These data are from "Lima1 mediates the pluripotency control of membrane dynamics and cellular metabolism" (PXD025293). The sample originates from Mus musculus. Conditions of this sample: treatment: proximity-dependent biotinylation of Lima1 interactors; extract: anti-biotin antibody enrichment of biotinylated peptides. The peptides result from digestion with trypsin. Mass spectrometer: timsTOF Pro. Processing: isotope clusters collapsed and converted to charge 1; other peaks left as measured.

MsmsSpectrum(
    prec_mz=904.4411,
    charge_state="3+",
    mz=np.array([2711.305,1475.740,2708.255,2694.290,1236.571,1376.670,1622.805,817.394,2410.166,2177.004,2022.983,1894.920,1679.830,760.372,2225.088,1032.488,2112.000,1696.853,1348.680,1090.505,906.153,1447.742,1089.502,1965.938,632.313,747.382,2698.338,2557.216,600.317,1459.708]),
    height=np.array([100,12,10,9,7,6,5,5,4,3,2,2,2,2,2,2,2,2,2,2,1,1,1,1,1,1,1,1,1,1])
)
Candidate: GPFGQIFRPDNFVFGQSGAGNNWAK [99%]
Chemical formula: C125H175N35O34
Monoisotopic mass: 2710.3041 Da
Precursor mass error: -1.0 ppm
Share of listed intensity explained: 87%
Neutral mass: 2710.301 Da
Termini: one end was not made by the enzyme
Fragment assignments:
m/z 600.32: b6+
m/z 632.31: y5+
m/z 747.38: b7+
m/z 760.37: y7+
m/z 817.39: y8+
m/z 1032.49: y10+
m/z 1089.50: y11+
m/z 1090.51: y11+ iso1
m/z 1236.57: y12+
m/z 1348.68: a12+
m/z 1376.67: b12+
m/z 1447.74: a13+
m/z 1475.74: b13+
m/z 1622.81: b14+
m/z 1679.83: b15+
m/z 1894.92: b17+
m/z 2022.98: b19+
m/z 2112.00: y19+
m/z 2177.00: b21-NH3+
m/z 2225.09: y20+
m/z 2410.17: y22+
m/z 2557.22: y23+
m/z 2711.31: prec+